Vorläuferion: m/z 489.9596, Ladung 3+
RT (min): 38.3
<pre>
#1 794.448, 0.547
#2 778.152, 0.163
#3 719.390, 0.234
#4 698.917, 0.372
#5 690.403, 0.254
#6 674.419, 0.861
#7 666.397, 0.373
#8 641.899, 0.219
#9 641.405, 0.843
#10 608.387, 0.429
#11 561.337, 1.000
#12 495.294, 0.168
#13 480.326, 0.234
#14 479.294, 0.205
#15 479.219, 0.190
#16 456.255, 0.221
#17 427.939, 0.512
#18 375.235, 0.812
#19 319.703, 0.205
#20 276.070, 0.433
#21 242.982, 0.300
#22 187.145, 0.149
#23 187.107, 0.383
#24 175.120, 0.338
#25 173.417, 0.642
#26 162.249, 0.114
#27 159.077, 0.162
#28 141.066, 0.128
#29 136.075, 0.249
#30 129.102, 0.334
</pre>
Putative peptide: ADLRPLQIK[Carboxymethyl]SIR (75%)
Observed mass: 1466.857 Da
Assignments: 159.077 (a2), 175.120 (y1), 375.235 (y3), 427.939 (y10^3), 456.255 (b4), 480.326 (int(LRPL)), 561.337 (y4), 641.405 (y10^2), 666.397 (b6), 674.419 (y5), 690.403 (y11-NH3^2), 698.917 (y11^2), 794.448 (b7)

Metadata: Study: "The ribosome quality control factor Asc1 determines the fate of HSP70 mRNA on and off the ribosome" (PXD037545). In terms of species, the sample is from Saccharomyces cerevisiae. Conditions of this sample: strain: BY4741; material: cell lysate; genotype: Asc1-3xFLAG tagged; treatment: heat shock 42°C; time: 1 h; medium: YPD; extract: anti-FLAG immunoprecipitation. The proteins underwent trypsin digestion. Acquired on Orbitrap Fusion.